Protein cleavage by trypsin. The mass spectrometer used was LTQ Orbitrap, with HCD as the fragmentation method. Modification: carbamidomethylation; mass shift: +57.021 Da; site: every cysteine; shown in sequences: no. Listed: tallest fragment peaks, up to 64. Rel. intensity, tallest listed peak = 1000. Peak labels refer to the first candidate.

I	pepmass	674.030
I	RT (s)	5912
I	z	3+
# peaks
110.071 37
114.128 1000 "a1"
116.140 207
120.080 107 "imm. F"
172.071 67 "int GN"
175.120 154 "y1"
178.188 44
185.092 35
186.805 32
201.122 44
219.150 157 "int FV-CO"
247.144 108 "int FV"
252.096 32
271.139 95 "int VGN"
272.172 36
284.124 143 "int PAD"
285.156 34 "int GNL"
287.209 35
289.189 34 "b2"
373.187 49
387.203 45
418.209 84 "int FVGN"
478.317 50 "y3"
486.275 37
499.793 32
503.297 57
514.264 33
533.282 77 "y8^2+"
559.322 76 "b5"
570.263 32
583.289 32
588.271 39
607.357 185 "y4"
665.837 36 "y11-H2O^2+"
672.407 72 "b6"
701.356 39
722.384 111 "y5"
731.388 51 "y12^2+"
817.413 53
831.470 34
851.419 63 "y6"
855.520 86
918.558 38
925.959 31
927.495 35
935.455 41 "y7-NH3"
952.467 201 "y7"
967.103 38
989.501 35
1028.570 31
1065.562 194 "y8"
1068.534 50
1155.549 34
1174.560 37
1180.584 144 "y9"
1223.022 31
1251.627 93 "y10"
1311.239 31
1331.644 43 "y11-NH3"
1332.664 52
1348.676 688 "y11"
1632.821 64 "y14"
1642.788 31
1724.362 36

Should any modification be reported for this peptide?
Yes. On the peptide: dimethylation on the N-terminus and dimethylation on K16.

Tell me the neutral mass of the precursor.
Evaluating 3 × (m/z − 1.00728) gives 2019.068 Da.

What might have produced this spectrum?
(me2)-LFVGNLPADITEDEFK(me2)R (highly likely, 90%)

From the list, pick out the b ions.
b2, b5 and b6.

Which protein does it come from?
Splicing factor, proline- and glutamine-rich (Sfpq, Q8VIJ6), residues 291 to 307.